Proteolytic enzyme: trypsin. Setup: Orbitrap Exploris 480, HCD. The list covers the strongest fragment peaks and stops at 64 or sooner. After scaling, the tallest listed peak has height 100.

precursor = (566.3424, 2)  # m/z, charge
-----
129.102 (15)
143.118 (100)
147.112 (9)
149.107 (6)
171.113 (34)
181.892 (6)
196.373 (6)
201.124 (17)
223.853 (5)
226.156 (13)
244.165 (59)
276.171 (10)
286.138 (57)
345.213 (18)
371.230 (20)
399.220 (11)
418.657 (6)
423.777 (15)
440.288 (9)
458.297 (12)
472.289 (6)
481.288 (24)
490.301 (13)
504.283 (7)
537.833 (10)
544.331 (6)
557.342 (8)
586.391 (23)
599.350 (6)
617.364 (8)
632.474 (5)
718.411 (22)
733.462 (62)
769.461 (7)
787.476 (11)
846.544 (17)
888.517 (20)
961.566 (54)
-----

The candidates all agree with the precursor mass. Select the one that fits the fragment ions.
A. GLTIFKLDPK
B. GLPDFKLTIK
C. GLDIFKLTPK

C fits best. b and y ions matched: 7 for A, 5 for B and 16 for C.

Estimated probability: 0.99
Fragment assignments:
147.112 y1+
244.165 y2+
345.213 y3+
458.297 y4+
586.391 y5+
733.462 y6+
846.544 y7+
423.777 y7++
961.566 y8+
481.288 y8++
537.833 y9++
171.113 b2+
286.138 b3+
399.220 b4+
787.476 b7+
888.517 b8+
129.102 y1-H2O+
226.156 y2-H2O+
440.288 y4-H2O+
472.289 y8-H2O++
769.461 b7-H2O+
143.118 a2+
371.230 a4+
557.342 prec-H2O++
276.171 int. FK
490.301 int. FKLT
504.283 int. DIFK